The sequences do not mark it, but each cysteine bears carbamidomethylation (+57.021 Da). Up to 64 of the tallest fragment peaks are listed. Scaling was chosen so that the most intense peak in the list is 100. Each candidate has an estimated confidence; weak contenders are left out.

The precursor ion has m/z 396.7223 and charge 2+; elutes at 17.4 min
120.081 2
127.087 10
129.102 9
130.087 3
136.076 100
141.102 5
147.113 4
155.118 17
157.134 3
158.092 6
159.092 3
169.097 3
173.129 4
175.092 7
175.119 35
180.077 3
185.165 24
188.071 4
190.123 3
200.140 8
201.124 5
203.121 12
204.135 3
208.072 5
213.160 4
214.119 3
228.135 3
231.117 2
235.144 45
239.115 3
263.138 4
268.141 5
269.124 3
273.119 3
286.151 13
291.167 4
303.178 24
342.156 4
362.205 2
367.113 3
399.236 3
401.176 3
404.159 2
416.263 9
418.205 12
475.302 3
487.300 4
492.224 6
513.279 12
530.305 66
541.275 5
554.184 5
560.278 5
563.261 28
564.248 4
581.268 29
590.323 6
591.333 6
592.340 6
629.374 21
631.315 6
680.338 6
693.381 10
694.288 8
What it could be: {"VYGQVAR": "likely, 70%"}
Identified fragments:
  175.119 y(1)
  530.305 y(5)
  693.381 y(6)
  263.138 b(2)
  158.092 y(1)-NH3
  513.279 y(5)-NH3
  235.144 a(2)
  200.140 internal QV-CO
  228.135 internal QV
  136.076 Imm-Y

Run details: Source organism: Moorella thermoacetica ATCC 39073. Conditions of this sample: strain: ATCC 39073. The enzyme used for digestion was trypsin. Data were collected with HCD fragmentation on Orbitrap Fusion Lumos.